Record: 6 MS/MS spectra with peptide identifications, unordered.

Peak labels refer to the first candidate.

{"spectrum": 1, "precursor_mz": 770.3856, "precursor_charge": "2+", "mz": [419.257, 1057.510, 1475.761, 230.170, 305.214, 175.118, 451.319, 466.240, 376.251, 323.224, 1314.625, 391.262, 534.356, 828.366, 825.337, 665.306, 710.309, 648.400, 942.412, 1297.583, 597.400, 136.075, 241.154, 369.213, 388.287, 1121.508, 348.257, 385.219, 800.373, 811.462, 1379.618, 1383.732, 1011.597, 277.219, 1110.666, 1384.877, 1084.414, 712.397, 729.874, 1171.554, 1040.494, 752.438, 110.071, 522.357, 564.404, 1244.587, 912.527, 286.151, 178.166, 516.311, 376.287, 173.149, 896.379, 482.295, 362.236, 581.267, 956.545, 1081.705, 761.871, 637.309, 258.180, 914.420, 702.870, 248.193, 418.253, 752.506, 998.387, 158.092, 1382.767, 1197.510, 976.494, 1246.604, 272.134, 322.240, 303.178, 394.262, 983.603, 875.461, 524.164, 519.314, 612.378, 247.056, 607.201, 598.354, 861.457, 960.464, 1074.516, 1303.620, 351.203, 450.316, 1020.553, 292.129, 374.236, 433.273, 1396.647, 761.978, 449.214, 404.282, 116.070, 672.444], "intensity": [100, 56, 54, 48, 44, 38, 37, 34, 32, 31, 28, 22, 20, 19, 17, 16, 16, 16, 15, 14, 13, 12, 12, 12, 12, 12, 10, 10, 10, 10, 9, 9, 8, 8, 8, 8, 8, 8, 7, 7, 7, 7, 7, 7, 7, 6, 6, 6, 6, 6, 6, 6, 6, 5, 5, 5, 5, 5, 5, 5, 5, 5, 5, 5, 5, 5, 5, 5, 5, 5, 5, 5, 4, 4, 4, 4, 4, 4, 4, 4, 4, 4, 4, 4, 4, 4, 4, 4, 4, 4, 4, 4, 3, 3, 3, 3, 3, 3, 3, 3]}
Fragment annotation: 451.319 [y1+], 598.354 [y2+], 712.397 [y3+], 875.461 [y4+], 1121.508 [y6+], 419.257 [b1+], 516.311 [b2+], 665.306 [b3+], 828.366 [b4+], 942.412 [b5+], 534.356 [y2-CH4SO+], 648.400 [y3-CH4SO+], 811.462 [y4-CH4SO+], 960.464 [y5-CH4SO+], 1057.510 [y6-CH4SO+], 391.262 [a1+], 637.309 [a3+], 800.373 [a4+], 914.420 [a5+], 761.871 [p-NH3++], 524.164 [int PC[+45.9877]YN], 136.075 [Y immonium], 305.214 [whole tag]
Proposed peptide: [+304.2071]-NPC[+45.9877]YNM[+15.9949]K[+304.2071] 0.90

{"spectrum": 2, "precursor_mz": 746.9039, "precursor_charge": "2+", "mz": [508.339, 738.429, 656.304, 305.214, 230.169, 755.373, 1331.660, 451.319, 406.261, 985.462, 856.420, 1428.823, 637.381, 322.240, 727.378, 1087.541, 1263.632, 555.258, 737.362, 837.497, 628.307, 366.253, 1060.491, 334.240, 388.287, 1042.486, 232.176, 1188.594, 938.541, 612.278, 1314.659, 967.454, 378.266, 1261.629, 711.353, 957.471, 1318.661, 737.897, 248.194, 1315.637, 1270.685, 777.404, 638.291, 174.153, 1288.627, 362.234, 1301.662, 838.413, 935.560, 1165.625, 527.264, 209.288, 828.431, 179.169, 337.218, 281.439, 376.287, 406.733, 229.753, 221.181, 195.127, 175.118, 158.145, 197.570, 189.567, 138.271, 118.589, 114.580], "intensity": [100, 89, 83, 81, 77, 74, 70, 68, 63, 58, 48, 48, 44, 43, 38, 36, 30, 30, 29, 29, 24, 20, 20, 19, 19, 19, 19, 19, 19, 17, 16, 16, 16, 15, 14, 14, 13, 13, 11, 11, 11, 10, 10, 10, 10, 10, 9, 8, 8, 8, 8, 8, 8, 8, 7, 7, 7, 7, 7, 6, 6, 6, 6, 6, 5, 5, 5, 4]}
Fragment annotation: 451.319 [y1+], 508.339 [y2+], 637.381 [y3+], 738.429 [y4+], 837.497 [y5+], 938.541 [y6+], 1087.541 [y7+], 406.261 [b1+], 555.258 [b2+], 656.304 [b3+], 755.373 [b4+], 856.420 [b5+], 985.462 [b6+], 1042.486 [b7+], 638.291 [b3-H2O+], 737.362 [b4-H2O+], 838.413 [b5-H2O+], 967.454 [b6-H2O+], 378.266 [a1+], 527.264 [a2+], 628.307 [a3+], 727.378 [a4+], 828.431 [a5+], 957.471 [a6+], 737.897 [p-H2O++], 305.214 [whole tag]
Proposed peptide: [+304.2071]-TC[+45.9877]TVTEGK[+304.2071] 0.90

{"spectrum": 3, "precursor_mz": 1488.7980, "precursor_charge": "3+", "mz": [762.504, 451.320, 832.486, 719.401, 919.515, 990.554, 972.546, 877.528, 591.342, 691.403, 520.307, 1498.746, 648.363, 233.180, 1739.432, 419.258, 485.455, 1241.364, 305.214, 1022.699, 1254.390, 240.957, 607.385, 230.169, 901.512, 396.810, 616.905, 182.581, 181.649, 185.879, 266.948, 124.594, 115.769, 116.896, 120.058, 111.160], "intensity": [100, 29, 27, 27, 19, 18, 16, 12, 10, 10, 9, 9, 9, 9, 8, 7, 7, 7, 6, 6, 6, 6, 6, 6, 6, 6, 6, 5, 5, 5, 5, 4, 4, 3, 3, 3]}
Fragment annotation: 451.320 [y1+], 762.504 [y4+], 877.528 [y5+], 419.258 [b1+], 520.307 [b2+], 591.342 [b3+], 648.363 [b4+], 719.401 [b5+], 832.486 [b6+], 919.515 [b7+], 990.554 [b8+], 901.512 [b7-H2O+], 972.546 [b8-H2O+], 691.403 [a5+], 305.214 [whole tag]
Proposed peptide: [+304.2071]-NTAGAISAPSESTGTIIC[+45.9877]K[+304.2071]DEYEAPTIVLDPTIK[+304.2071] 0.90

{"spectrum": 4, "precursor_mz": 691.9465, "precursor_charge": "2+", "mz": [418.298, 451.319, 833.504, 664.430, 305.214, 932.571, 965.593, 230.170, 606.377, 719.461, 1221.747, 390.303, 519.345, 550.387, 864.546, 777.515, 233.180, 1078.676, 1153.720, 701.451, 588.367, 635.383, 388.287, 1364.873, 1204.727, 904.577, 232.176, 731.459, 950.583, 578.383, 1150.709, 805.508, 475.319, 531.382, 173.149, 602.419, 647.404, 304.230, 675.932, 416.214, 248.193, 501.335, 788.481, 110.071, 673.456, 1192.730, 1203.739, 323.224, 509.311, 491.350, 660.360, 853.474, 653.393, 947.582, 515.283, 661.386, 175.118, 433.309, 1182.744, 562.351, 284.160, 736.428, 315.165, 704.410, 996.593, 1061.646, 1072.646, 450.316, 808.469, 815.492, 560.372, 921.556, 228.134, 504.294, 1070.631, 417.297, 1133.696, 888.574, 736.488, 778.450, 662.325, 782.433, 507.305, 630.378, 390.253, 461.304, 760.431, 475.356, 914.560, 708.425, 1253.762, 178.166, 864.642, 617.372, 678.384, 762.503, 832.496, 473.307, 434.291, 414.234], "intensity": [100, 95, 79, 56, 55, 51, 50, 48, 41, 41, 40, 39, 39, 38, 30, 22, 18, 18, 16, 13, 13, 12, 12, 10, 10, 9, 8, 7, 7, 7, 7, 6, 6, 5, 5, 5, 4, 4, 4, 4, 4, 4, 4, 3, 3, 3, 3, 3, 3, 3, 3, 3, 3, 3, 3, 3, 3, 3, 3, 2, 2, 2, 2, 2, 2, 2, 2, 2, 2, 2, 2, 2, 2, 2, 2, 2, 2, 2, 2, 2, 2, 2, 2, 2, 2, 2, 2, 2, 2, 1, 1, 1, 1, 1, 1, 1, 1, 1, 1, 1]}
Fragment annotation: 451.319 [y1+], 550.387 [y2+], 664.430 [y3+], 777.515 [y4+], 864.546 [y5+], 965.593 [y6+], 418.298 [b1+], 519.345 [b2+], 606.377 [b3+], 719.461 [b4+], 833.504 [b5+], 932.571 [b6+], 433.309 [y1-H2O+], 434.291 [y1-NH3+], 647.404 [y3-NH3+], 947.582 [y6-H2O+], 501.335 [b2-H2O+], 588.367 [b3-H2O+], 701.451 [b4-H2O+], 815.492 [b5-H2O+], 914.560 [b6-H2O+], 390.303 [a1+], 491.350 [a2+], 578.383 [a3+], 805.508 [a5+], 904.577 [a6+], 228.134 [int LN], 315.165 [int SLN], 414.234 [int SLNV], 416.214 [int TSLN], 305.214 [whole tag]
Proposed peptide: (tmtpro)-LTSLNVK(tmtpro) 0.99

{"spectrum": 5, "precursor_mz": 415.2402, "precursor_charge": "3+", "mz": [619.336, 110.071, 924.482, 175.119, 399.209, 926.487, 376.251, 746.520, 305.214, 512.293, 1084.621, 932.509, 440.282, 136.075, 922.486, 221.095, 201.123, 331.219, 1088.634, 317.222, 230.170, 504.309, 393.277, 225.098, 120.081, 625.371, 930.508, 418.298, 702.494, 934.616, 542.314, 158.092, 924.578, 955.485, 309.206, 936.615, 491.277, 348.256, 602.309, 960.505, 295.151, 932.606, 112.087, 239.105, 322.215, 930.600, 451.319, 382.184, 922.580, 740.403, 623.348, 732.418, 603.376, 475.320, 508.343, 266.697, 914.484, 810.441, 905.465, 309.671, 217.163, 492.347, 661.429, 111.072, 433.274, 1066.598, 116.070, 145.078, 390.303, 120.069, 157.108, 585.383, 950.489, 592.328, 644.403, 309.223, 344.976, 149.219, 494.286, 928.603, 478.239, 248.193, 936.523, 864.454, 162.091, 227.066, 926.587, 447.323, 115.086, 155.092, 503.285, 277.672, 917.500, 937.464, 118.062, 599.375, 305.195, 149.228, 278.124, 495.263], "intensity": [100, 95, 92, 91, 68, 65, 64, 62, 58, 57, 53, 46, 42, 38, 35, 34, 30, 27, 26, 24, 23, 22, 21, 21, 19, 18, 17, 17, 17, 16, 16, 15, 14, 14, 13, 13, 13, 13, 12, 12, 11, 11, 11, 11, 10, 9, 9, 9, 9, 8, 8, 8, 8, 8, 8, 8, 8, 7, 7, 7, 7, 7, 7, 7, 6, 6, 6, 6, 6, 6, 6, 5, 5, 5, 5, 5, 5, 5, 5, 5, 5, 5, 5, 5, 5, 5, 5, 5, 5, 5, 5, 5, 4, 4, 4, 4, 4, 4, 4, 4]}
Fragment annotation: 175.119 [y1+], 399.209 [y3+], 512.293 [y4+], 625.371 [y5+], 740.403 [y6+], 376.251 [b1+], 504.309 [b2+], 619.336 [b3+], 732.418 [b4+], 157.108 [y1-H2O+], 158.092 [y1-NH3+], 295.151 [y2-NH3+], 382.184 [y3-NH3+], 494.286 [y4-H2O+], 495.263 [y4-NH3+], 602.309 [b3-NH3+], 348.256 [a1+], 110.071 [H immonium], 112.087 [R-NH3 immonium], 305.214 [whole tag]
Proposed peptide: (tmtpro)-AQDLLSHR 0.99

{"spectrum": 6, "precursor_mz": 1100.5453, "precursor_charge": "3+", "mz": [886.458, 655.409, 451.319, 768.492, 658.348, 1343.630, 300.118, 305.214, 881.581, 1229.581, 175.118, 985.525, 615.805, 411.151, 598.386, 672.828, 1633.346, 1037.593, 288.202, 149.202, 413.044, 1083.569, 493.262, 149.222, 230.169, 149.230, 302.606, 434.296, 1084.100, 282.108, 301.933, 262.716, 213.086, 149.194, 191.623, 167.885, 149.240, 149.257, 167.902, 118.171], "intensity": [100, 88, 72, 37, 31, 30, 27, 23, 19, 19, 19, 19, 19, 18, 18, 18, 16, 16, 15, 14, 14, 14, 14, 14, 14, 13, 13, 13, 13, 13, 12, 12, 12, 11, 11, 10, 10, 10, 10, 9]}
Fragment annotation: 451.319 [y1+], 598.386 [y2+], 655.409 [y3+], 768.492 [y4+], 881.581 [y5+], 658.348 [b3+], 886.458 [b5+], 985.525 [b6+], 493.262 [b6++], 1229.581 [b8+], 1343.630 [b9+], 434.296 [y1-NH3+], 213.086 [int PD], 282.108 [int PDS-H2O], 300.118 [int PDS], 305.214 [whole tag]
Proposed peptide: (tmtpro)-SHELDVDENPDSEVDDNGFLLGFK(tmtpro) 0.90

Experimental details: Origin (species): Mus musculus. The protein sample was treated with trypsin for digestion. The instrument used was Orbitrap Fusion Lumos.